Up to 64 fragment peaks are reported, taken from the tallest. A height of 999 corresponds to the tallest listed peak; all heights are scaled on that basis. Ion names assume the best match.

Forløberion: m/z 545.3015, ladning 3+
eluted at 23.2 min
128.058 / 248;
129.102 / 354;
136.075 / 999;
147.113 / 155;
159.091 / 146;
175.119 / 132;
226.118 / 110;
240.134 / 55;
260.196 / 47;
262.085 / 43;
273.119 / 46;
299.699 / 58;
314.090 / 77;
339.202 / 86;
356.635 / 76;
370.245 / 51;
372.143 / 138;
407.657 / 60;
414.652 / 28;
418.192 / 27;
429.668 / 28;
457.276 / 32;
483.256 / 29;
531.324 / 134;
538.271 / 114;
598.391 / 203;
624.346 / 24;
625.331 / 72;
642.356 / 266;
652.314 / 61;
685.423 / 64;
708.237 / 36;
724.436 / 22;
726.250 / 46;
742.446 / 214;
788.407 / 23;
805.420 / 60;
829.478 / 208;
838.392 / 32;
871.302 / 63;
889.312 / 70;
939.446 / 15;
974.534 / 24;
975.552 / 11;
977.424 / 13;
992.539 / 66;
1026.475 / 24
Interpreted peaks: y1+ +K 147.11, y2+ +L 260.20, y5+ +PQL 598.39, y5++ 299.70, y6+ +S 685.42, y7+ +G 742.45, y8+ +S 829.48, y9+ +Y 992.54, b3+ +KQI 370.25, b4+ +S 457.28, b6+ +GQ 642.36, b7+ +Y 805.42, y1-H2O+ 129.10, y7-H2O+ 724.44, y9-H2O+ 974.53, b2-NH3+ 240.13, b6-H2O+ 624.35, b6-NH3+ 625.33, internal-PQ 226.12, internal-SGQ 273.12, internal-PQL 339.20, Imm-Y 136.08
Sequence: KQISGQYSGSPQLLK
Confidence: 99%
Next best: n/a
PTMs: none | Elemental formula: C72H120N20O23 | Bonds covered: 9 of 14 | Source protein: Dedicator of cytokinesis protein 7 (DOCK7, Q96N67) | Position in protein: 21-35 | Protein's organism: Homo sapiens | Observed mass: 1632.883 Da

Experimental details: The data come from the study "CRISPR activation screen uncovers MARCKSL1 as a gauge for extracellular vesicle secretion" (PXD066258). Species of origin: Homo sapiens. Protease: trypsin. Precursors were fragmented using HCD.